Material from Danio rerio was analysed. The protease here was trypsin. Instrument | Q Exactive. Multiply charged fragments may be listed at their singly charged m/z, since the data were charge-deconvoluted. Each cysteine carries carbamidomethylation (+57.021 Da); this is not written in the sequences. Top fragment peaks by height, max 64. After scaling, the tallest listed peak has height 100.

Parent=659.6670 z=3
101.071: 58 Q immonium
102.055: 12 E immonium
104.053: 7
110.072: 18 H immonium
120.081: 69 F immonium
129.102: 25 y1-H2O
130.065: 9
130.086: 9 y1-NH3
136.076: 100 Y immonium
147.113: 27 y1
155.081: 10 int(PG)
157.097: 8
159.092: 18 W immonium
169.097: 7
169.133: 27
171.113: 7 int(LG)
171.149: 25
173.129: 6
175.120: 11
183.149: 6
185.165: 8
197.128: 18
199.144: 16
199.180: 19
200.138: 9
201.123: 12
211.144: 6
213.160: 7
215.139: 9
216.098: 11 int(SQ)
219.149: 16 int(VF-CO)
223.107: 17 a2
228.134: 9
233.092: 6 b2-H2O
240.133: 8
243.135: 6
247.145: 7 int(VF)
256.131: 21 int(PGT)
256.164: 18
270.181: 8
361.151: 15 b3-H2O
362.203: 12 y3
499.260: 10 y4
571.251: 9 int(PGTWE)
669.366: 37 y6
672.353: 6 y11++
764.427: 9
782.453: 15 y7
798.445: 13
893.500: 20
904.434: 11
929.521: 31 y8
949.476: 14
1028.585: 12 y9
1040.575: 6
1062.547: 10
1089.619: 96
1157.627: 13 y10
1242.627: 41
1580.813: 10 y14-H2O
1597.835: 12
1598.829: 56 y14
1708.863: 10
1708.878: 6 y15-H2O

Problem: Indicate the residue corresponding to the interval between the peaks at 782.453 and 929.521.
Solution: The separation is 147.068, consistent with phenylalanine (F) at residue mass 147.068.

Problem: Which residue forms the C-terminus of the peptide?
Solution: Lysine, K.

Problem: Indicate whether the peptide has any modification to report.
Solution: Negative.

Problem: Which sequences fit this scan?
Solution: YSQPGTWEVFLGLHSQK
Probability correct: 99%
Next best: none found

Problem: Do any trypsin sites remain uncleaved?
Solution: Zero.

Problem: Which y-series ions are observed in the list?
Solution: y1, y3, y4, y6, y7, y8, y9, y10, y11 and y14.

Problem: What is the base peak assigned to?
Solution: The m/z 136.076 peak is Y immonium, meaning the immonium ion of tyrosine.